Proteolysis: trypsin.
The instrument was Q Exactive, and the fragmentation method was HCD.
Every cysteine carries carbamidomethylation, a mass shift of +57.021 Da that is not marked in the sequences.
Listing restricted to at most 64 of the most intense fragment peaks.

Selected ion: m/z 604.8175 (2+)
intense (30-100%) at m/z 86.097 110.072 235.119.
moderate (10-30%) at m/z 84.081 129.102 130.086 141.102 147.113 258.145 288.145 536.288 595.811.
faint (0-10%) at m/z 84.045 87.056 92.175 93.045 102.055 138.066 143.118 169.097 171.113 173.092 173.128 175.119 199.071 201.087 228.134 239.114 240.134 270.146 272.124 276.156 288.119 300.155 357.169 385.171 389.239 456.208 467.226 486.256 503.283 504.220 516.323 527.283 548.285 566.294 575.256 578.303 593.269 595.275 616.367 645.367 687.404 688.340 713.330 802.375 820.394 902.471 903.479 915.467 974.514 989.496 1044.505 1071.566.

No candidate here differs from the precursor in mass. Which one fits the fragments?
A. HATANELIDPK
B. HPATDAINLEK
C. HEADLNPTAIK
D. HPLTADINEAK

B; HPATDAINLEK. Matched b and y ions: 3 for A, 13 for B, 3 for C and 5 for D.

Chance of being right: 0.99
Annotated peaks: 110.072 -> Imm-H | 86.097 -> Imm-L/I | 235.119 -> b2 | 595.811 -> precursor-H2O^2 | 147.113 -> y1 | 129.102 -> y1-H2O | 84.081 -> Imm-K-NH3 | 288.145 -> b3-H2O | 130.086 -> y1-NH3 | 258.145 -> y2-H2O | 141.102 -> internal PA-CO | 536.288 -> y10^2 | 276.156 -> y2 | 169.097 -> internal PA | 102.055 -> Imm-E | 903.479 -> y8 | 1071.566 -> y10 | 503.283 -> y4 | 593.269 -> b6 | 974.514 -> y9 | 228.134 -> internal IN | 456.208 -> internal PATDA | 820.394 -> b8 | 527.283 -> y10-H2O^2 | 687.404 -> y6 | 87.056 -> Imm-N | 389.239 -> y3 | 385.171 -> internal PATD | 84.045 -> Imm-E-H2O | 688.340 -> b7-H2O | 504.220 -> b5-H2O | 575.256 -> b6-H2O | 1044.505 -> b10-H2O | 915.467 -> b9-H2O | 270.146 -> internal PAT | 173.092 -> internal AT | 300.155 -> internal DAI | 616.367 -> y5 | 288.119 -> internal ATD | 486.256 -> y4-NH3